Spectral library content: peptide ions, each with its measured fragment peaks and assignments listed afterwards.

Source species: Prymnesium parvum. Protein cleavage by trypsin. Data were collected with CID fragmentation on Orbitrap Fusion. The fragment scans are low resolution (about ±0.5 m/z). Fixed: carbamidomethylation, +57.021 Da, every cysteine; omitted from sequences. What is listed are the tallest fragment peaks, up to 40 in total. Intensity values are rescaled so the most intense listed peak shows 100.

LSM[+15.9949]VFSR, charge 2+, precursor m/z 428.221
171.16	14	?
173.15	18	a2
185.15	18	?
201.16	22	b2
213.11	20	?
228.18	13	?
262.27	16	y2
270.13	15	?
328.14	26	y5 2+
328.65	13	?
341.13	19	?
342.19	14	?
348.01	13	?
357.87	24	?
371.87	52	y6 2+
383.37	13	?
396.25	11	?
396.75	12	?
406.09	21	?
409.16	29	y3
410.25	37	?
410.72	25	?
416.17	20	?
416.50	11	?
419.21	100	p-H2O 2+
419.74	80	?
422.50	71	?
447.29	12	b4
508.30	27	y4
515.40	15	?
528.32	27	?
528.82	12	?
536.32	76	?
586.44	15	?
592.32	33	?
592.83	21	?
655.34	49	y5
656.34	22	y5 M+1
685.30	12	?
742.31	20	y6
ID confidence: high, 99%

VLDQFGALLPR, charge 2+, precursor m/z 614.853
261.15	28	?
272.21	27	y2
288.16	17	?
317.24	8	?
329.25	58	?
385.24	25	y3
401.36	11	?
424.14	65	?
430.14	27	?
493.32	18	?
498.37	23	y4
500.29	11	?
501.25	24	?
520.32	9	?
529.29	10	?
601.32	13	?
602.68	12	?
603.23	24	b5
605.32	63	?
605.82	85	p-H2O 2+
608.34	31	?
626.52	19	y6
700.31	10	?
728.28	24	?
728.69	8	?
729.51	11	?
730.46	26	?
773.50	13	y7
799.35	24	?
803.79	17	?
805.58	100	?
827.50	15	b8-NH3
843.44	26	?
844.42	14	?
900.44	37	?
911.50	8	?
940.64	12	?
957.48	24	b9
1016.62	11	y9
1053.55	10	?
ID confidence: high, 99%

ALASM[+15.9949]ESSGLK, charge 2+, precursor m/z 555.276
171.12	16	?
240.16	4	?
258.15	10	?
295.12	2	?
313.28	3	?
317.27	3	y3
343.17	3	b4
361.20	3	?
371.20	10	?
389.24	5	?
432.29	3	?
461.29	15	?
461.95	6	?
470.27	20	?
470.83	6	?
472.19	5	b5-H2O
490.27	14	b5
491.28	2	?
519.74	2	y10 2+
533.37	7	?
534.33	2	?
537.33	8	?
537.83	4	?
546.32	64	p-H2O 2+
546.82	29	?
577.30	2	?
620.39	24	y6
621.37	7	y6 M+1
721.43	37	?
722.43	12	?
793.36	2	b8
852.45	13	?
853.43	5	?
921.51	3	?
922.51	2	?
939.54	100	?
940.48	45	?
945.44	2	b10-H2O
963.44	5	b10
964.45	3	b10 M+1
ID confidence: high, 99%

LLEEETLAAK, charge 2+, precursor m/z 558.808
175.14	12	?
199.21	29	a2
201.17	8	y2-NH3
227.19	36	b2
276.17	21	?
288.20	9	?
289.20	11	y3
356.24	10	b3
374.27	9	?
387.16	12	?
402.27	10	y4
416.29	20	?
452.24	11	?
460.20	23	?
461.33	12	?
502.26	23	y9 2+
503.30	11	y5
529.38	8	?
541.26	15	?
547.08	9	?
549.81	25	?
550.26	49	p-H2O 2+
615.32	13	y6-NH3
616.25	10	?
616.58	8	?
632.34	11	y6
656.48	15	?
657.48	24	?
658.38	12	?
731.41	24	?
743.47	14	?
761.40	26	y7
762.35	10	y7 M+1
802.34	8	?
841.57	23	?
842.37	8	?
890.45	100	y8
891.50	48	y8 M+1
917.56	20	?
943.42	9	?
ID confidence: high, 99%